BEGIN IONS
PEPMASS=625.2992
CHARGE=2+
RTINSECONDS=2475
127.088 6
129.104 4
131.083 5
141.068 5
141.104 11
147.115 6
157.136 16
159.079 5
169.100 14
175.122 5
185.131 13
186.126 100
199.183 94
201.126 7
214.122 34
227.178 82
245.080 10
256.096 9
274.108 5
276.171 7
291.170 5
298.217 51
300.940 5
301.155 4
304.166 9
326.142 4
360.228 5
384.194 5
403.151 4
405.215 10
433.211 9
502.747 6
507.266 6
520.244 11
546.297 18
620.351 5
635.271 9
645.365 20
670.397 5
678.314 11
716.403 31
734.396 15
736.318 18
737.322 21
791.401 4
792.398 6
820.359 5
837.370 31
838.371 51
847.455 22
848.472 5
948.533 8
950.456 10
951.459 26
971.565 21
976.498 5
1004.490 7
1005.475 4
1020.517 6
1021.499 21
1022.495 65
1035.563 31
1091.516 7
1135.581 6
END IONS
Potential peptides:
1) GTDEMAVIEER [fairly confident]
PTMs: none
Monoisotopic mass: 1248.5656 Da
Precursor mass error: +14.6 ppm
Share of listed intensity explained: 13%
Cleavages seen: 9 of 10
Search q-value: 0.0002
Protein: Guanylate kinase (gmk, A0AAW9K6Q4)
Residues: 139-149
Organism: Carnobacterium maltaromaticum
Measured neutral mass: 1248.584 Da
Stretches of unproven order: G1-T2
Interpreted peaks: 175.12 y1 | 304.17 y2 | 433.21 y3 | 546.30 y4 | 645.37 y5 | 716.40 y6 | 976.50 y8 | 1091.52 y9 | 159.08 b2 | 274.11 b3 | 403.15 b4 | 141.07 b2-H2O | 256.10 b3-H2O | 131.08 a2
Probable co-eluting peptide: LLALTTDDNSGK [z=2] - 147.12 y1 | 227.18 b2 | 291.17 y3 | 298.22 b3 | 405.22 y4 | 520.24 y5 | 635.27 y6 | 736.32 y7 | 837.37 y8 | 950.46 y9 | 1021.50 y10

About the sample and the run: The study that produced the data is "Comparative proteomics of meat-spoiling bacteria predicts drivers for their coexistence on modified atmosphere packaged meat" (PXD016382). Sample details: material: bacterial cells; medium: meat simulation medium; time: exponential growth phase. Proteins were subjected to digestion with trypsin. Setup: Q Exactive HF-X, HCD.